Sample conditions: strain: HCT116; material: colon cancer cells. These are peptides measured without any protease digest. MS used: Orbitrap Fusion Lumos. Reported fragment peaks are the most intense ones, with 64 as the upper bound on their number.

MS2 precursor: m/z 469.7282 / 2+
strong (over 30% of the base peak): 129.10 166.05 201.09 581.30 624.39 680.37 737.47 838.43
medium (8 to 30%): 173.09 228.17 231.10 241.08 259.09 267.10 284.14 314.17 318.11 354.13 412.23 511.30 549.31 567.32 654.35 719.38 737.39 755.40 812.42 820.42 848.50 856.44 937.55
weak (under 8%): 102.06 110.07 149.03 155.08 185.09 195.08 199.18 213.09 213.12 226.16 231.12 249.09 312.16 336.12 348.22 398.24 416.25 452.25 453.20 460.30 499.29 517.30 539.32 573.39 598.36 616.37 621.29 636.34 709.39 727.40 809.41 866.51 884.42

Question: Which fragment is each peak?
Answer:
y1: 166.05
y2: 267.10
y3: 354.13
y4: 453.20
y5: 581.30
y6: 680.37
y7: 809.41
b2: 259.09
y2-H2O: 249.09
y3-H2O: 336.12
y5-CH4SO: 517.30
y6-CH4SO: 616.37
b2-H2O: 241.08
b5-H2O: 567.32
b6-H2O: 654.35
b7-H2O: 755.40
a1: 102.06
a2: 231.10
internal KVST: 416.25

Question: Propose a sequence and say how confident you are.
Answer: EEVKVSTM[Oxidation]
Confidence: firm, 99%
Probable co-eluting peptide: AELLVKHGA, charge 2, m/z 469.28; its peaks: b2 201.09, y3 284.14, b3 314.17, y4 412.23, y5 511.30, y6 624.39, y7 737.47, b8 848.50, y8 866.51